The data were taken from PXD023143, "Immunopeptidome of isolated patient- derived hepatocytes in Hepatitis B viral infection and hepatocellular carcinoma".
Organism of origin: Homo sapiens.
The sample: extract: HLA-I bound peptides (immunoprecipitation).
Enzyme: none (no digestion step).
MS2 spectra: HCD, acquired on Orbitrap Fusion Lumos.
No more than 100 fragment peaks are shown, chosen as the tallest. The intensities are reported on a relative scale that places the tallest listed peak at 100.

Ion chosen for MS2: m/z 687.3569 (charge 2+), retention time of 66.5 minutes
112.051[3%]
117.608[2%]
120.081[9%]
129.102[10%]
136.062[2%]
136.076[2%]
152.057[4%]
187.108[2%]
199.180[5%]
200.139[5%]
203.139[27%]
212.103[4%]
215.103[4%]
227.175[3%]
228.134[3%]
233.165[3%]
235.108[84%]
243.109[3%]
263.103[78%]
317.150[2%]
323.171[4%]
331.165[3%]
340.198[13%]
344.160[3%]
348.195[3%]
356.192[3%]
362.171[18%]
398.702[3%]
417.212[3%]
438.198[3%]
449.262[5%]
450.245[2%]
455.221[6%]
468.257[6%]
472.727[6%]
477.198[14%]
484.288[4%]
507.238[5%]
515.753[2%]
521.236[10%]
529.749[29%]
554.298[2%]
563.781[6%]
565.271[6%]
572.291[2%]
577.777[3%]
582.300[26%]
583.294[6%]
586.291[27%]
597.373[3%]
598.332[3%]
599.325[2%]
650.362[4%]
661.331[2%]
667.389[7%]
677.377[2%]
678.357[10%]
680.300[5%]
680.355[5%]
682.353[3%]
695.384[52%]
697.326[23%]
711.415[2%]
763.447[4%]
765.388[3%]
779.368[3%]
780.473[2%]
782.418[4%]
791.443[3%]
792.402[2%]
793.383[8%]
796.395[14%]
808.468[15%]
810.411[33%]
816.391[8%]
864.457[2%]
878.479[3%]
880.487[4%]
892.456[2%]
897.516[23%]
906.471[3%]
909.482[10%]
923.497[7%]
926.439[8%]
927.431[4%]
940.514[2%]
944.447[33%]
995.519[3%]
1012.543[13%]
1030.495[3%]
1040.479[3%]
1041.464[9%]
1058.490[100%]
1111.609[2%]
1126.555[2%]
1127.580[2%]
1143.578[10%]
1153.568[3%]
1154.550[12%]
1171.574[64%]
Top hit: DFVDPNKQNLIA
Certainty: confident
Close rivals: n/a
Modifications: none
Calculated mass: 1372.6987 Da
Bond coverage: 7 of 11
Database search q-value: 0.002
Protein: Carbamoyl-phosphate synthase [ammonia], mitochondrial (CPS1, P31327)
Residues: 191-202
Taxon: Homo sapiens
Neutral mass: 1372.699 Da
Explained peaks: 1058.490 is b9; 235.108 is a2; 263.103 is b2; 1171.574 is b10; 695.384 is int(PNKQNL); 944.447 is b8; 529.749 is b9^2; 203.139 is y2; 586.291 is b10^2; 582.300 is int(PNKQN); 897.516 is y8; 362.171 is b3; 477.198 is b4; 340.198 is int(PNK); 1012.543 is y9; 1154.550 is b10-NH3; 1143.578 is a10; 678.357 is p-H2O^2; 521.236 is b9-NH3^2; 120.081 is immonium F; 1041.464 is b9-NH3; 816.391 is b7; 926.439 is b8-H2O; 468.257 is int(PNKQ); 455.221 is int(DPNK); 472.727 is b8^2; 200.139 is int(NL-CO); 199.180 is int(LI-CO); 449.262 is y8^2; 880.487 is y8-NH3; 484.288 is int(KQNL); 212.103 is int(PN); 215.103 is int(VD); 243.109 is int(QN); 344.160 is b3-H2O; 577.777 is b10-NH3^2; 227.175 is int(LI); 995.519 is y9-NH3; 1153.568 is b10-H2O; 356.192 is int(QNL); 228.134 is int(NL); 1030.495 is a9; 1040.479 is b9-H2O; 1111.609 is y10; 187.108 is int(VD-CO)